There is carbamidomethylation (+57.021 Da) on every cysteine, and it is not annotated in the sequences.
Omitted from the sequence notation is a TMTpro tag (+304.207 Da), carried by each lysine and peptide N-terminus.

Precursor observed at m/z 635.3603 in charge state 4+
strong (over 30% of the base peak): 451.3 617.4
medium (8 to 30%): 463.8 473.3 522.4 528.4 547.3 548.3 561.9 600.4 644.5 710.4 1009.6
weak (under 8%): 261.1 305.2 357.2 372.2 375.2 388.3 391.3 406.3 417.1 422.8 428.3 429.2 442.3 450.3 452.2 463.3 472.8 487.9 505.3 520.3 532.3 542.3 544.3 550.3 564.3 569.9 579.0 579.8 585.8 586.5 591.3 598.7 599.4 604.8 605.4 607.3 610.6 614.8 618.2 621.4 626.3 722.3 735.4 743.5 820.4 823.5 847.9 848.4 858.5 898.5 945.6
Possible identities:
1. ILIVTGDAAESLEVLYPFQR (confidence 0.90)
Modifications: only the fixed ones
Calculated mass: 2537.4066 Da
Mass error: +2.2 ppm
Bond coverage: 7 of 19
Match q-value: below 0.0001
Taxon: Streptomyces formicae
Precursor neutral mass: 2537.412 Da
Order taken from the database: I1-I3, T5-G6, D7-V14, F18-R20
Annotated peaks: 451.3 is b6²⁺, 617.4 is y10-H2O²⁺, 547.3 is y4, 710.4 is y5, 644.5 is b3, 743.5 is b4, 450.3 is y3, 898.5 is y16²⁺, 823.5 is y6, 858.5 is b14²⁺

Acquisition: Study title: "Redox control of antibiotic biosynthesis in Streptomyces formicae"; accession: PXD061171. organism=Streptomyces formicae. The sample: material: whole-cell biomass; medium: SFM agar; time: 5 days growth. Digestion of the proteins employed trypsin. For these measurements the instrument was Orbitrap Eclipse and fragmentation was done by CID. Fragment masses are of low resolution, good to about 0.5 m/z.